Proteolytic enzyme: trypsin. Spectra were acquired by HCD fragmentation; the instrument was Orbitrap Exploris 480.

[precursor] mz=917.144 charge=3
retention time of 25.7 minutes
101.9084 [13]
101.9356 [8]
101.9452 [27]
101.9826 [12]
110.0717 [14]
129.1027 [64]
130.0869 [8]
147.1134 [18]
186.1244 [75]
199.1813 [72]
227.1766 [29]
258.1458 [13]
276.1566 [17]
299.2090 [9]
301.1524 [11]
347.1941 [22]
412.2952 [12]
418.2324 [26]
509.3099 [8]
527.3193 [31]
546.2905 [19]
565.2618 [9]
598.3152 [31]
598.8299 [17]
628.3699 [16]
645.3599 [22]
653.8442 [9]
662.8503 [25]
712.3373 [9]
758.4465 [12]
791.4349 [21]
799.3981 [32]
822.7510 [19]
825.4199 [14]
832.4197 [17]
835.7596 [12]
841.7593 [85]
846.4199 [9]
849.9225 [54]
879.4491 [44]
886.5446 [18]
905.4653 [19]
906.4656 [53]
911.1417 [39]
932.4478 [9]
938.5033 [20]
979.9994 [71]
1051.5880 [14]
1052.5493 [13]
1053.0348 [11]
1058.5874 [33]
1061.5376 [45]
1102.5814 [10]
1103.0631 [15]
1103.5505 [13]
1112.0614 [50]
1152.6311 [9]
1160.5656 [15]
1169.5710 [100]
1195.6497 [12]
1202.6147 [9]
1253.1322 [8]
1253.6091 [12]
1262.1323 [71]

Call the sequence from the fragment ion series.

At charge 3+, a precursor m/z of 917.144 gives a neutral mass of 2748.410 Da.

y ladder as read from the C-terminus, with water plus a proton (19.018) as the base:
y1 147.1134: +128.0956 = K
y2 276.1566: +129.0432 = E
y3 347.1941: +71.0375 = A
y4 418.2324: +71.0383 = A
y5 546.2905: +128.0581 = Q
y6 645.3599: +99.0694 = V
y7 758.4465: +113.0866 = L/I
y8 886.5446: +128.0981 = K
y10 1058.5874: +172.0428 = tentatively D + G, order unknown
y11 1195.6497: +137.0623 = H
MH+ exceeds the last y ion by 1553.77, corresponding to an open gap

b series, read from the N-terminus, beginning at a proton (1.007):
b2 227.1766: +226.1693 = a gap consistent with L/I + L/I
b4 412.2952: +185.1186 = tentatively G + K, order unknown
b5 527.3193: +115.0241 = D
b6 628.3699: +101.0506 = T
b7 791.4349: +163.0650 = Y
b8 938.5033: +147.0684 = F
b9 1051.5880: +113.0847 = L/I
b10 1152.6311: +101.0431 = T

Given the precursor mass, the b ion at 1152.6311 and the y ion at 1195.6497 break bonds that are 402.14 apart: an open gap

So far the sequence reads <226.1693><185.1186>DTYFLT<402.14>H<172.0428>KLVQAAEK, with masses in place of the unread parts. L stands for leucine or isoleucine, which have the same mass.

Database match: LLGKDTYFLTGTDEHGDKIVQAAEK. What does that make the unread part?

Gap 226.1693 -> LL (226.168)
Gap 185.1186 -> GK (185.116)
Gap 402.14 -> GTDE (402.139)
Gap 172.0428 -> GD (172.048)
Peptide mass: 2748.397 Da (calculated).

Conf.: 99%
Marked peaks: [(1169.5710, "y21++"), (841.7593, "y23+++"), (186.1244, "internal GK"), (199.1813, "a2"), (1262.1323, "y23++"), (979.9994, "y18++"), (129.1027, "y1-H2O"), (849.9225, "y16++"), (906.4656, "y17++"), (1112.0614, "y20++"), (1061.5376, "y19++"), (879.4491, "y24+++"), (911.1417, "precursor-H2O+++"), (1058.5874, "y10"), (799.3981, "y15++"), (527.3193, "b5"), (227.1766, "b2"), (418.2324, "y4"), (662.8503, "y12++"), (347.1941, "y3"), (645.3599, "y6"), (791.4349, "b7"), (938.5033, "b8"), (822.7510, "y22+++"), (546.2905, "y5"), (886.5446, "y8"), (147.1134, "y1"), (276.1566, "y2"), (628.3699, "b6"), (1160.5656, "y21-H2O++"), (110.0717, "imm. H"), (1051.5880, "b9"), (258.1458, "y2-H2O"), (1103.5505, "y20-NH3++"), (1253.6091, "y23-NH3++"), (412.2952, "b4"), (1195.6497, "y11"), (758.4465, "y7"), (301.1524, "internal GKD"), (1053.0348, "b19++"), (1102.5814, "b20++"), (846.4199, "b15++"), (653.8442, "y12-H2O++"), (932.4478, "b17++"), (299.2090, "internal LGK"), (1152.6311, "b10"), (1253.1322, "y23-H2O++"), (130.0869, "y1-NH3"), (509.3099, "b5-H2O")]